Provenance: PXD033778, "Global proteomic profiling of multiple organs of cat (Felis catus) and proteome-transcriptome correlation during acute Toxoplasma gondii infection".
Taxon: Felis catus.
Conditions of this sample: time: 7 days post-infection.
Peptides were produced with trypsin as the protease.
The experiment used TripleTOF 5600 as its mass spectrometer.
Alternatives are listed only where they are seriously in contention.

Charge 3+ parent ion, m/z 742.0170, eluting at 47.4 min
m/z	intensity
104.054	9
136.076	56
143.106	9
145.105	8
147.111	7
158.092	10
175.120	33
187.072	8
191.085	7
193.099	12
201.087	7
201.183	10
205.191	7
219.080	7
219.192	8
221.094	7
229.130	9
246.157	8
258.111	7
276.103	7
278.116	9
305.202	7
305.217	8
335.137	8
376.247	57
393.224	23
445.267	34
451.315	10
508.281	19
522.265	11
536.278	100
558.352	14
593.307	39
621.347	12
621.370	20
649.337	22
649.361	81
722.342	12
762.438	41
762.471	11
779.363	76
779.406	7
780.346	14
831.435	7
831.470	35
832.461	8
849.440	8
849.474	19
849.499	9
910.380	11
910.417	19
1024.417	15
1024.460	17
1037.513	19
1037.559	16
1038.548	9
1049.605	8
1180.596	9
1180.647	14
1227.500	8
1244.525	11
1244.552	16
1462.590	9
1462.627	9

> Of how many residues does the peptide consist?
Number of residues: 17.

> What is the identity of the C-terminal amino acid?
Residue: arginine (R).

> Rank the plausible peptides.
1. (+304.21)-AC(+57.02)LISMGYNMGEAEFAR: confident, 99%

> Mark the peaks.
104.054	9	imm(M)
136.076	56	imm(Y)
143.106	9	?
145.105	8	?
147.111	7	?
158.092	10	y1-NH3
175.120	33	y1
187.072	8	int GE
191.085	7	int SM-CO
193.099	12	?
201.087	7	int EA
201.183	10	?
205.191	7	?
219.080	7	int SM
219.192	8	?
221.094	7	?
229.130	9	y2-NH3
246.157	8	y2
258.111	7	?
276.103	7	?
278.116	9	?
305.202	7	?
305.217	8	?
335.137	8	?
376.247	57	b1
393.224	23	y3
445.267	34	?
451.315	10	?
508.281	19	a2
522.265	11	y4
536.278	100	b2
558.352	14	?
593.307	39	y5
621.347	12	?
621.370	20	a3
649.337	22	?
649.361	81	b3
722.342	12	y6
762.438	41	b4
762.471	11	?
779.363	76	y7
779.406	7	?
780.346	14	?
831.435	7	?
831.470	35	b5-H2O
832.461	8	?
849.440	8	?
849.474	19	b5
849.499	9	?
910.380	11	?
910.417	19	y8
1024.417	15	?
1024.460	17	y9
1037.513	19	?
1037.559	16	b7
1038.548	9	?
1049.605	8	?
1180.596	9	?
1180.647	14	?
1227.500	8	y11-NH3
1244.525	11	y11
1244.552	16	?
1462.590	9	?
1462.627	9	y13

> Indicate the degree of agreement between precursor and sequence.
The expected m/z is 742.0216, making the error -6.2 ppm.

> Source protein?
Actinin alpha 1 (ACTN1, A0ABI8ADT8), residues 809 to 825.

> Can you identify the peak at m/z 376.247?
The peak at m/z 376.247 comes from b1, that is, the first residue (A), charge 1+.

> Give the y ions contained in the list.
y1, y2, y3, y4, y5, y6, y7, y8, y9, y11 and y13.